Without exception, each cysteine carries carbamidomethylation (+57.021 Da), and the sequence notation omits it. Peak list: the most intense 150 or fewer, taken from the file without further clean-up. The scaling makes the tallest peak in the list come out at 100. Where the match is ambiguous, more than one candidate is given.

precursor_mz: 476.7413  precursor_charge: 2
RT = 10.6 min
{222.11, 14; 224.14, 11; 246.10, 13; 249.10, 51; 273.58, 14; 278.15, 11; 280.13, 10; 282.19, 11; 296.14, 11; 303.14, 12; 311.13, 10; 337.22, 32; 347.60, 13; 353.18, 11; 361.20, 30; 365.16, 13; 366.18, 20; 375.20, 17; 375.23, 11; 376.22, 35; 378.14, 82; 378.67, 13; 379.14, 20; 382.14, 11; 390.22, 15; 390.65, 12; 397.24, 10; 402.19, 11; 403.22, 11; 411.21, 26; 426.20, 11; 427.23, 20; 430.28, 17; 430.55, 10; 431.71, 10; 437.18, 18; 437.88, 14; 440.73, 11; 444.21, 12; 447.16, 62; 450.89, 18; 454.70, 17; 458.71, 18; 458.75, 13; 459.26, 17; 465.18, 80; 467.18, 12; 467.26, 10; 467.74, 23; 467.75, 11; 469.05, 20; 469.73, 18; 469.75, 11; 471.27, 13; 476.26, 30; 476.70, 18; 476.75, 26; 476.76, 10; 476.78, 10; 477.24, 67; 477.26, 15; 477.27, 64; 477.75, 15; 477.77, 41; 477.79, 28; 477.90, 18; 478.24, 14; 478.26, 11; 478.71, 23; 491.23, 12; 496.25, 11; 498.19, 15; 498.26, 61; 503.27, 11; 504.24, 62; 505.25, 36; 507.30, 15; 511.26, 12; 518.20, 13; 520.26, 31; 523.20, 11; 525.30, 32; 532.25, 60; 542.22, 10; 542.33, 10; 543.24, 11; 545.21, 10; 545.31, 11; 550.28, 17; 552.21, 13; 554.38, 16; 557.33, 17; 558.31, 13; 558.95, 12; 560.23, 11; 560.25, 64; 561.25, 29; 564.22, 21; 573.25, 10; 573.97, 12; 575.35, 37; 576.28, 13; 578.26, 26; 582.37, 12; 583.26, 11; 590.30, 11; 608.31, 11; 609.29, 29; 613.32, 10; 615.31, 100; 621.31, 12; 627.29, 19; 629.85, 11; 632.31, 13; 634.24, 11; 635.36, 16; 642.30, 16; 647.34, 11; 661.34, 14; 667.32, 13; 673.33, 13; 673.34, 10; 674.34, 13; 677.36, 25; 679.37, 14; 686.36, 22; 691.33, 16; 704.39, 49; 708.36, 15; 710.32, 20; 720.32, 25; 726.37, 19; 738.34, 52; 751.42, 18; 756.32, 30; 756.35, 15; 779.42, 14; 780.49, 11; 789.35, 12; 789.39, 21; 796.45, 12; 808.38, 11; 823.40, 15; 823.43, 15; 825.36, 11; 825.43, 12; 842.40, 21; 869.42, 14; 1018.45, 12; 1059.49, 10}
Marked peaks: 378.14 [b3], 465.18 [b4], 560.25 [b5-H2O], 447.16 [b4-H2O], 249.10 [b2], 704.39 [y6], 575.35 [y5], 561.25 [b5-H2O isotope], 578.26 [b5], 476.75 [precursor^2], 467.74 [precursor-H2O^2], 379.14 [b3 isotope], 437.18 [a4], 557.33 [y5-H2O], 823.43 [y7-H2O], 558.31 [y5-NH3], 673.33 [b6-H2O], 375.23 [y3]
Best candidate: (pyro)-EHESLLDK (toss-up)

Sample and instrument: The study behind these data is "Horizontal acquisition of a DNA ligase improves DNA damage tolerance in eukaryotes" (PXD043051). The origin of the sample is Adineta vaga. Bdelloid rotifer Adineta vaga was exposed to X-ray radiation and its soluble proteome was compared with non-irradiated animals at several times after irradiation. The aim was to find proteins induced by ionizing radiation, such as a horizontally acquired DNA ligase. The sample: material: whole animal soluble protein extract. Proteolysis: trypsin. Spectra were acquired on timsTOF Pro.